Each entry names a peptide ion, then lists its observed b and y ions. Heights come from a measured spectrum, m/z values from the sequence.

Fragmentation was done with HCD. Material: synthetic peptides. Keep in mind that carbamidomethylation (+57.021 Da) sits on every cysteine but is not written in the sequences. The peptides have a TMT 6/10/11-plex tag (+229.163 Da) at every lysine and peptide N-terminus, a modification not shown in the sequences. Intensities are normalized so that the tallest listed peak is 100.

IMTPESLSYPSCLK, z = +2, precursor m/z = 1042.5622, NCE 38
343.254=100 "b1"
376.276=59 "y1"
474.295=94 "b2"
489.360=22 "y2"
575.342=69 "b3"
649.390=15 "y3"
736.422=6 "y4"
801.438=14 "b5"
833.475=99 "y5"
888.470=15 "b6"
996.539=15 "y6"
1001.554=9 "b7"
1083.571=14 "y7"
1088.586=12 "b8"
1196.655=3 "y8"
1251.649=4 "b9"
1283.687=3 "y9"
1412.729=1 "y10"
1509.782=7 "y11"
1610.830=2 "y12"

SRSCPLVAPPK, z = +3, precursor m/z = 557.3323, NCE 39
237.168=11 "y2^2+"
280.671=4 "b3^2+"
285.694=48 "y3^2+"
317.202=3 "b1"
321.213=1 "y4^2+"
360.687=11 "b4^2+"
376.276=60 "y1"
409.213=21 "b5^2+"
465.755=96 "b6^2+"
473.328=100 "y2"
515.289=76 "b7^2+"
550.808=53 "b8^2+"
560.335=3 "b3"
570.381=80 "y3"
599.334=4 "b9^2+"
641.418=31 "y4"
720.366=2 "b4"
740.487=3 "y5"
817.419=1 "b5"
930.503=11 "b6"
950.624=1 "y7"
1029.571=7 "b7"
1100.608=11 "b8"

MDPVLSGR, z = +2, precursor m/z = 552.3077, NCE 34
175.119=9 "y1"
319.172=4 "y3"
361.211=9 "b1"
476.238=88 "b2"
531.325=13 "y5"
573.290=5 "b3"
628.378=100 "y6"
672.359=15 "b4"
743.405=5 "y7"
785.443=9 "b5"
872.475=4 "b6"
929.496=4 "b7"

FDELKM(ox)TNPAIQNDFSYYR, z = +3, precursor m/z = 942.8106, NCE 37
175.119=45 "y1"
338.182=12 "y2"
377.239=21 "b1"
492.266=69 "b2"
501.246=9 "y3"
546.329=47 "b5^2+"
588.278=12 "y4"
619.846=7 "b6^2+"
621.308=43 "b3"
670.370=10 "b7^2+"
727.392=40 "b8^2+"
734.392=28 "b4"
735.346=100 "y5"
775.918=7 "b9^2+"
811.437=22 "b10^2+"
850.373=14 "y6"
867.979=6 "b11^2+"
964.416=17 "y7"
1091.650=6 "b5"
1092.474=28 "y8"
1205.559=26 "y9"
1276.596=6 "y10"
1373.648=33 "y11"
1487.691=8 "y12"